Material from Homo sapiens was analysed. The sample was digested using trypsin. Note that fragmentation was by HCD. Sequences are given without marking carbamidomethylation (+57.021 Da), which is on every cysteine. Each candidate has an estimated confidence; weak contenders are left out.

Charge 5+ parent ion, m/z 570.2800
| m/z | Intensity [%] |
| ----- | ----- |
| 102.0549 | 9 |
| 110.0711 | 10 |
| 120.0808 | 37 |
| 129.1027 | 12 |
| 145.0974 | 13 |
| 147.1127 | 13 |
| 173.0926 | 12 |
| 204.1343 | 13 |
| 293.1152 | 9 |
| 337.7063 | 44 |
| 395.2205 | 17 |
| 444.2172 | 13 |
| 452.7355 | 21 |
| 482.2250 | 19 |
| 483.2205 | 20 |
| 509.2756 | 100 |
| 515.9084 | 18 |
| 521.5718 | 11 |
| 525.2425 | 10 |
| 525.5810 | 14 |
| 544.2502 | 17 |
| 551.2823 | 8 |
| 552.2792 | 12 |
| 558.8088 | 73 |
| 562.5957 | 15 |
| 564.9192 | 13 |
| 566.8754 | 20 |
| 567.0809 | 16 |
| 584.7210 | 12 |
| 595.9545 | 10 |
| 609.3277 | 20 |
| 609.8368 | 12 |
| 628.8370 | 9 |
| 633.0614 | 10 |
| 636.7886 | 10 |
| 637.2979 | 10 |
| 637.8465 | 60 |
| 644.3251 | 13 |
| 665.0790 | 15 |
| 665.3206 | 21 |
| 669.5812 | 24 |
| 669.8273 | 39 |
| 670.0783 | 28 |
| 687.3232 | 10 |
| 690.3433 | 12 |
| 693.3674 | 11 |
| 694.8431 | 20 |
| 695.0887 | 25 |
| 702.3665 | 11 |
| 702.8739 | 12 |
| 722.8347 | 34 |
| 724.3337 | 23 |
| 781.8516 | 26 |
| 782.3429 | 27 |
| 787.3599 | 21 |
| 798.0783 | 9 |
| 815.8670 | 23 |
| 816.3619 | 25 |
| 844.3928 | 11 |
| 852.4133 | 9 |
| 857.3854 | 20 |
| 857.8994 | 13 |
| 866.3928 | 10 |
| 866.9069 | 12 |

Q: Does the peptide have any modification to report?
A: Modifications to report: none.

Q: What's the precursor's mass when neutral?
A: The calculation (m/z − 1.00728) × 5 returns 2846.364 Da.

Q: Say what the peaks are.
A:
m/z 147.1127: y1+ +K
m/z 204.1343: y2+ +G
m/z 337.7063: y6++
m/z 395.2205: y7++ +D
m/z 452.7355: y8++ +D
m/z 509.2756: y9++ +L
m/z 558.8088: y10++ +V
m/z 609.3277: y11++ +T
m/z 637.8465: y12++ +G
m/z 702.3665: y13++ +E
m/z 173.0926: b2+ +AT
m/z 665.3206: b11++
m/z 722.8347: b12++ +D
m/z 482.2250: b12+++
m/z 787.3599: b13++ +E
m/z 525.2425: b13+++
m/z 815.8670: b14++ +G
m/z 544.2502: b14+++
m/z 866.3928: b15++ +T
m/z 129.1027: y1-H2O+
m/z 444.2172: y8-NH3++
m/z 628.8370: y12-H2O++
m/z 693.3674: y13-H2O++
m/z 857.3854: b15-H2O++
m/z 145.0974: a2+
m/z 566.8754: parent-NH3^5
m/z 102.0549: E immonium
m/z 110.0711: H immonium
m/z 120.0808: F immonium
m/z 525.5810: b13+++ isotope
m/z 567.0809: parent-NH3^5 isotope
m/z 702.8739: y13++ isotope
m/z 816.3619: b14++ isotope

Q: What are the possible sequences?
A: ATFHYRTLHSDDEGTVLDDSRARGK, 99%

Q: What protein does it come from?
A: AH receptor-interacting protein (AIP, O00170), residues 34 to 58.